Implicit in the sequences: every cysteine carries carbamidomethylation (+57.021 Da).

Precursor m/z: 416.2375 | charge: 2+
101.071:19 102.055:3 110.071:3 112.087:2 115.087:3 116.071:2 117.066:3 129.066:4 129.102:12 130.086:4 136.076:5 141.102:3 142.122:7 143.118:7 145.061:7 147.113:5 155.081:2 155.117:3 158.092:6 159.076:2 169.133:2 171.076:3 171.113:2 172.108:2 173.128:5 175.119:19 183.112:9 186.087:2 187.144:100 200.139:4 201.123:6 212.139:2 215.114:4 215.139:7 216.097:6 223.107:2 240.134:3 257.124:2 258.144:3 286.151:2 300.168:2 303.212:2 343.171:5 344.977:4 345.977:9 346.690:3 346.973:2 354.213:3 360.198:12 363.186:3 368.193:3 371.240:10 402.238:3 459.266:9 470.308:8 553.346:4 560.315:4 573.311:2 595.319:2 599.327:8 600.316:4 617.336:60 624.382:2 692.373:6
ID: TIGTVGAGR (prob. 0.99)
Modified residues: none
Theoretical neutral mass: 830.4610 Da
Precursor error: -0.7 ppm
Order not shown by the fragments: T1-I2, G6-G8
Marked peaks: 101.071 = internal GA-28, 112.087 = immonium R-17, 129.066 = internal GA, 143.118 = internal IG-28, 158.092 = y1-17, 159.076 = internal GT, 171.113 = internal IG, 173.128 = internal TV-28, 175.119 = y1, 183.112 = internal TV-18, 186.087 = internal GAG, 187.144 = a2, 201.123 = internal TV, 215.114 = y2-17, 215.139 = b2, 240.134 = internal GTV-18, 258.144 = internal GTV, 286.151 = y3-17, 300.168 = y7-18^2, 343.171 = y4-17, 360.198 = y4, 459.266 = y5, 560.315 = y6, 599.327 = y7-18, 617.336 = y7

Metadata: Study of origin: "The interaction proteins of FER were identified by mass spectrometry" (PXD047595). Taxonomy: Arabidopsis thaliana. Immunoprecipitation-mass spectrometry was used to identify proteins interacting with the receptor-like kinase FERONIA in Arabidopsis, using FER-GFP transgenic plants. A control pull-down was compared with FER-GFP pull-downs at 0 h and 6 h. The digesting enzyme was trypsin. Fragmentation by HCD; spectra measured on Q Exactive Plus.